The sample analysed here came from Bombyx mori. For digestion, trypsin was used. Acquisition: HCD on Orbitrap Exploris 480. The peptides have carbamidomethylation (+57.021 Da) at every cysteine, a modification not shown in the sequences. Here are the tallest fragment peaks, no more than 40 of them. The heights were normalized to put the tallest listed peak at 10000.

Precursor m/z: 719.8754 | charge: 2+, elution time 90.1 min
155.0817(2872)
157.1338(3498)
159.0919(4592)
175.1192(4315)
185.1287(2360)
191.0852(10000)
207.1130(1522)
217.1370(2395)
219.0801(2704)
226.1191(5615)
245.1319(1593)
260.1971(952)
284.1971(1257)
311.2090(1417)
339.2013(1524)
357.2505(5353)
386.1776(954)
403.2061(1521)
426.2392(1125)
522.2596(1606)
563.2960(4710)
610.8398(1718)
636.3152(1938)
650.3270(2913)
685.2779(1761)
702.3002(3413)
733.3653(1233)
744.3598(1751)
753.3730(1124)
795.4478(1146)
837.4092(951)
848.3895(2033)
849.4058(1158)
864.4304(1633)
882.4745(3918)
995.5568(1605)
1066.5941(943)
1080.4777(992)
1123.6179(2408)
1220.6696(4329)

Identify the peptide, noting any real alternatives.
M[+15.9949]APGALSFYQPLK
Certainty: 99%

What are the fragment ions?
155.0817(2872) b2-CH4SO
157.1338(3498) ?
159.0919(4592) ?
175.1192(4315) ?
185.1287(2360) ?
191.0852(10000) a2
207.1130(1522) ?
217.1370(2395) ?
219.0801(2704) b2
226.1191(5615) int APG
245.1319(1593) ?
260.1971(952) y2
284.1971(1257) ?
311.2090(1417) ?
339.2013(1524) int QPL
357.2505(5353) y3
386.1776(954) ?
403.2061(1521) ?
426.2392(1125) int PGALS
522.2596(1606) ?
563.2960(4710) ?
610.8398(1718) y11^2
636.3152(1938) ?
650.3270(2913) ?
685.2779(1761) ?
702.3002(3413) ?
733.3653(1233) ?
744.3598(1751) ?
753.3730(1124) ?
795.4478(1146) y6
837.4092(951) ?
848.3895(2033) ?
849.4058(1158) ?
864.4304(1633) ?
882.4745(3918) y7
995.5568(1605) y8
1066.5941(943) y9
1080.4777(992) ?
1123.6179(2408) y10
1220.6696(4329) y11